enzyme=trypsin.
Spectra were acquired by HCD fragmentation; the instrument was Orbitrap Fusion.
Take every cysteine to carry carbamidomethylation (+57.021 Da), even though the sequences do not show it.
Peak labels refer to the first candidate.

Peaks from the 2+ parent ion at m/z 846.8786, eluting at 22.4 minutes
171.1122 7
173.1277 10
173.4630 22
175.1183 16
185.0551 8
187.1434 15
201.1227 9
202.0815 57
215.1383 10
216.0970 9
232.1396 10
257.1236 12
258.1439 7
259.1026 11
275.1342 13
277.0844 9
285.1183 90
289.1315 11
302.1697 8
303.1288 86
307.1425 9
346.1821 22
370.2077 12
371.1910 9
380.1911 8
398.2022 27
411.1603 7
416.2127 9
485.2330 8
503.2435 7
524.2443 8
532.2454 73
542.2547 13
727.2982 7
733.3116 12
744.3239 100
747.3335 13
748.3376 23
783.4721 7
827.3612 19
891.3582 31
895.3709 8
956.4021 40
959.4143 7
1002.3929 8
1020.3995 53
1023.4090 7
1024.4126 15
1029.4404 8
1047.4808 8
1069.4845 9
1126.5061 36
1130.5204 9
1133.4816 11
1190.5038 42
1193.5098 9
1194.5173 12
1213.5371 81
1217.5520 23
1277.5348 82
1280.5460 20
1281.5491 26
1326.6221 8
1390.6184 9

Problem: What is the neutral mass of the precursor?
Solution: The calculation (m/z − 1.00728) × 2 returns 1691.743 Da.

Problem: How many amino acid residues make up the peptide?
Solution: A total of 16 residues.

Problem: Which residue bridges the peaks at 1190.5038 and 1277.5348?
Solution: Between the peaks lies a gap of 87.0310, matching serine (S), for which the residue mass is 87.0320.

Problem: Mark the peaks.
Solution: 171.1122: int(GI) | 173.1277: int(IS-CO) | 175.1183: y(1) | 185.0551: b(2)-NH3 | 187.1434: int(TI-CO) | 201.1227: int(IS) | 202.0815: b(2) | 215.1383: int(TI) | 216.0970: int(NT) | 232.1396: y(2) | 258.1439: int(ISG) | 275.1342: a(3) | 277.0844: int(EM(ox)) | 285.1183: b(3)-H2O | 302.1697: int(TIS) | 303.1288: b(3) | 346.1821: y(3) | 398.2022: b(4)-H2O | 416.2127: b(4) | 485.2330: b(5)-H2O | 503.2435: b(5) | 532.2454: y(5) | 542.2547: b(6)-H2O | 727.2982: y(7)-NH3 | 744.3239: y(7) | 827.3612: y(8)-CH4SO | 891.3582: y(8) | 956.4021: y(9)-CH4SO | 1002.3929: y(9)-H2O | 1020.3995: y(9) | 1069.4845: y(10)-CH4SO | 1126.5061: y(11)-CH4SO | 1133.4816: y(10) | 1190.5038: y(11) | 1213.5371: y(12)-CH4SO | 1277.5348: y(12) | 1326.6221: y(13)-CH4SO | 1390.6184: y(13)

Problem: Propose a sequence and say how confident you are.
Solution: SNTISGIEM(ox)PDGENGR
Probability correct: 99%

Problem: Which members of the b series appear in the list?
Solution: b2, b3, b4 and b5.

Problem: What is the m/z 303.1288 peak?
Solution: Peak at m/z 303.1288, assigned b(3): the first 3 residues (SNT), charge 1+.

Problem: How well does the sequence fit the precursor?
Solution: The error is +0.3 ppm, given a calculated m/z of 846.8783.